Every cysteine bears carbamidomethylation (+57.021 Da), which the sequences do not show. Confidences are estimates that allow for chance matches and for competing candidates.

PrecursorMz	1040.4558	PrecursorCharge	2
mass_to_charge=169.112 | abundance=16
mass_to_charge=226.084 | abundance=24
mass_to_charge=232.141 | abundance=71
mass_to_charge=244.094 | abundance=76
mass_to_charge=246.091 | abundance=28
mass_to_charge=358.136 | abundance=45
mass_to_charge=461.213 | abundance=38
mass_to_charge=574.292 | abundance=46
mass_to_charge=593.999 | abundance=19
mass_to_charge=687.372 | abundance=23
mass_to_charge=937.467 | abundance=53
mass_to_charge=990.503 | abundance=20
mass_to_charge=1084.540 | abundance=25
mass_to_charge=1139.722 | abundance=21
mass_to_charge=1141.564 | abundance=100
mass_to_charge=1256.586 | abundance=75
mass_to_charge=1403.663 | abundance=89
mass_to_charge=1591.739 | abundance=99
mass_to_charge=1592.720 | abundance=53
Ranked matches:
* NENMGMFDGFSYIINDGR - 99%
Modified residues: none; Elemental formula: C89H130N24O30S2; Precursor mass error: +6.9 ppm; Share of listed intensity explained: 86%; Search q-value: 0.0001; Observed mass: 2078.897 Da
Peak annotations:
b2-H2O	226.08
y2	232.14
b2	244.09
int NM	246.09
b3	358.14
y4	461.21
y5	574.29
y6	687.37
y8	937.47
y9	1084.54
y10	1141.56
y11	1256.59
y12	1403.66
y14	1591.74

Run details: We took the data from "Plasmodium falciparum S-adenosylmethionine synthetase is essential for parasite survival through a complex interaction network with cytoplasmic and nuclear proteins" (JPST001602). Sample details: organism: Plasmodium falciparum; strain: NF54; extract: streptavidin pull-down of biotinylated proteins; method: nanoLC-MS/MS Orbitrap Exploris 480 DDA positive mode. Enzyme: trypsin. Note that fragmentation was by HCD.